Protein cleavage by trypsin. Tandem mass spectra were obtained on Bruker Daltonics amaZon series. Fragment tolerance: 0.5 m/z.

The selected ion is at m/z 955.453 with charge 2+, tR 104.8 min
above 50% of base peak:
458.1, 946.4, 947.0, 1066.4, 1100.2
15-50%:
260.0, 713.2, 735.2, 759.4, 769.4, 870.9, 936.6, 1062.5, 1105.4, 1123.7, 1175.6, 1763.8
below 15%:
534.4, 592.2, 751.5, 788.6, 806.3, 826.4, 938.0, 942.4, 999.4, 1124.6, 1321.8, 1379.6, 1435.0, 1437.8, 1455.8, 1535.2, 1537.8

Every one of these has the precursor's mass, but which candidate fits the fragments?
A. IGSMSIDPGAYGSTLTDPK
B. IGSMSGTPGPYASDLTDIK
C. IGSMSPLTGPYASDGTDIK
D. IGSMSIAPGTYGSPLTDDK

Which one? C, IGSMSPLTGPYASDGTDIK. Matched ions (b and y): 5 for A, 8 for B, 11 for C and 5 for D.

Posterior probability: 99%
Ions assigned: 260.0 (y2), 458.1 (b5-H2O), 735.2 (y7), 759.4 (a8), 769.4 (b8-H2O), 806.3 (y8), 826.4 (b9-H2O), 870.9 (y17++), 946.4 (p-H2O++), 1066.4 (y10), 1105.4 (y11-H2O), 1123.7 (y11), 1124.6 (y11 isotope), 1175.6 (b12), 1763.8 (b18)